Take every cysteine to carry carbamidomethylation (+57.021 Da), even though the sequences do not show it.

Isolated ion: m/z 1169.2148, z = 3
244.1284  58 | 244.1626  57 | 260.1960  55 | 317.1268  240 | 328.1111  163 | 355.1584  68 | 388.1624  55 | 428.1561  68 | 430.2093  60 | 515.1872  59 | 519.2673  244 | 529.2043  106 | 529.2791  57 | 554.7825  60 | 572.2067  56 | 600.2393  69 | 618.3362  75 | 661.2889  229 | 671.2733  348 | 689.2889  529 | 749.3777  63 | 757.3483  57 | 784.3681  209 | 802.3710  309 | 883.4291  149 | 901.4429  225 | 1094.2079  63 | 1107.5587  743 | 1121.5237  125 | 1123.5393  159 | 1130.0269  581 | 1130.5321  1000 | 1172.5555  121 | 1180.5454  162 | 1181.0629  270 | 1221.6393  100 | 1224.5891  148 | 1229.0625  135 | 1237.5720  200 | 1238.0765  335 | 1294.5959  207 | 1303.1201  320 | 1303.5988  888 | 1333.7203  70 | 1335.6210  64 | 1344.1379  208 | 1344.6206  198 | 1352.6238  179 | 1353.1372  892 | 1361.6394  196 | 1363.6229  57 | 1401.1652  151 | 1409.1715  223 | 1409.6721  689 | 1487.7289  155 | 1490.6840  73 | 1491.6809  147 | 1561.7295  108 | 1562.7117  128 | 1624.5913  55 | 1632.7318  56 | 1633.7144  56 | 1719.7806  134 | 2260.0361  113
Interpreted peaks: y4 (519.2673), y5 (618.3362), y6 (749.3777), y9 (1123.5393), y10 (1224.5891), y11 (1361.6394), y12 (1490.6840), y13 (1561.7295), y14 (1632.7318), y15 (1719.7806), y21^2+ (1130.0269), y22^2+ (1180.5454), y23^2+ (1237.5720), y25^2+ (1352.6238), y26^2+ (1409.1715), b3 (244.1284), b7 (689.2889), b8 (802.3710), b9 (901.4429), b13 (1344.6206), y21-NH3^2+ (1121.5237), y23-NH3^2+ (1229.0625), y24-NH3^2+ (1294.5959), y25-NH3^2+ (1344.1379), b4-H2O (355.1584), b5-H2O (515.1872), b6-H2O (572.2067), b7-H2O (671.2733), b8-H2O (784.3681), b9-H2O (883.4291), internal CGV (317.1268), internal CGVI (430.2093), y21^2+ 13C (1130.5321), y23^2+ 13C (1238.0765), y26^2+ 13C (1409.6721)
Proposed sequence: AATECGVIVMNTPGGNTLSAAEHTCTLMVCLAR
Probability: 99%
Alternative assignments: none
Modifications: only the fixed ones | Chemical formula: C143H241N43O49S5 | Theoretical neutral mass: 3504.6292 Da | Bonds covered: 18 of 32 | Source protein: D-3-phosphoglycerate dehydrogenase (TRIADDRAFT_37449, B3RTC6) | Protein positions: 85-117

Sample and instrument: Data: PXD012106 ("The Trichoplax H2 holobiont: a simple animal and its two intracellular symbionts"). Derived from Trichoplax sp. H2. The sample: material: whole animals. Digestion was done with trypsin. Instrument used: Q Exactive. Fragmentation used: HCD.